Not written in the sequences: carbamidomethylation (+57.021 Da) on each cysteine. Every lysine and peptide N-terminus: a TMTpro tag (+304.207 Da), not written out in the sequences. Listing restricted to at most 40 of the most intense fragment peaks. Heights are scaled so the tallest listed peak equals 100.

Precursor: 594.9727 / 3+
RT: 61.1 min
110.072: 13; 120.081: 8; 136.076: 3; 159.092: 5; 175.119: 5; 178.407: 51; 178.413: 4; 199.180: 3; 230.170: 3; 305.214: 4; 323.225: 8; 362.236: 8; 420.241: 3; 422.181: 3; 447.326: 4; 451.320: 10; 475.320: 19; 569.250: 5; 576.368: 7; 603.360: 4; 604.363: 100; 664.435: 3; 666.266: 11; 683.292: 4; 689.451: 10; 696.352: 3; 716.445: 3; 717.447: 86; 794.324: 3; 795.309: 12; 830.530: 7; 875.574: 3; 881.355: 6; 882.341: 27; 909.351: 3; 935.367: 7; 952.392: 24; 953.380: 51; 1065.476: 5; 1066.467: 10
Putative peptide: GLELIASEN[-17.0265]FCSR
Estimated confidence: 0.45
Assigned peaks:
| m/z | ion |
|---|---|
| 604.363 | b3 |
| 717.447 | b4 |
| 953.380 | y8 |
| 882.341 | y7 |
| 475.320 | b2 |
| 795.309 | y6 |
| 666.266 | y5 |
| 1066.467 | y9 |
| 689.451 | a4 |
| 120.081 | F immonium |
| 362.236 | b1 |
| 576.368 | a3 |
| 830.530 | b5 |
| 935.367 | y8-H2O |
| 175.119 | y1 |
| 569.250 | y4 |
| 447.326 | a2 |
| 305.214 | tag ion |
| 422.181 | y3 |

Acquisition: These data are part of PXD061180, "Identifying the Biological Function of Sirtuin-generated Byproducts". Sample: Homo sapiens. Recorded for this sample: strain: HCT116; material: cell lysate; extract: soluble fraction after 48-58 °C heat gradient; multiplexed treatments: water control, O-acetyl-ADP-ribose, ADP-ribose, nicotinamide, NAD, AMP (1 mM each). Digestion of the proteins employed trypsin. The mass spectrometer used was Orbitrap Fusion Lumos, with HCD as the fragmentation method.